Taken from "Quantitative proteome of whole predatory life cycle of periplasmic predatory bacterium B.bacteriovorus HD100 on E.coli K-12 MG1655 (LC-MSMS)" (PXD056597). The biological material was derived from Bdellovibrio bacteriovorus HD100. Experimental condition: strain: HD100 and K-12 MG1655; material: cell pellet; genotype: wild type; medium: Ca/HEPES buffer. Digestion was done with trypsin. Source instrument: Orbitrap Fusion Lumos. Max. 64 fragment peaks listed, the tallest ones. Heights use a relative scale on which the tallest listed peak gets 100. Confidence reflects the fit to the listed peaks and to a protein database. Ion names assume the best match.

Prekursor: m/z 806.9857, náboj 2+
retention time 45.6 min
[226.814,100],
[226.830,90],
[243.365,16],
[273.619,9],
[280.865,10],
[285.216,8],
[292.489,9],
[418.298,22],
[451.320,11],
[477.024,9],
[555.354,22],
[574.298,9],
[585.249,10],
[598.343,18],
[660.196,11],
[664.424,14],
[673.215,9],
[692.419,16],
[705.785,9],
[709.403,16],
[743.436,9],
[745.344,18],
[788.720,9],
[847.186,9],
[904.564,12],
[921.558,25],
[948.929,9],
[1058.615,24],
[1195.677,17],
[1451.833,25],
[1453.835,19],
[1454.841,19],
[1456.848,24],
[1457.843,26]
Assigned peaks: 921.558 y5 | 1058.615 y6 | 418.298 b1 | 555.354 b2 | 598.343 y7²⁺ | 1195.677 y7 | 692.419 b3 | 709.403 y3 | 664.424 a3 | 904.564 b5 | 451.320 y1
Sequences that fit:
1. [TMTpro]-LHHLVEEK[TMTpro] (prob. 0.99)
PTMs: a TMTpro tag on the N-terminus and a TMTpro tag on K8; Theoretical neutral mass: 1611.9594 Da; Mass error: -1.6 ppm; Explained intensity: 30%; Neutral mass: 1611.957 Da; Stretches of unproven order: L4-V5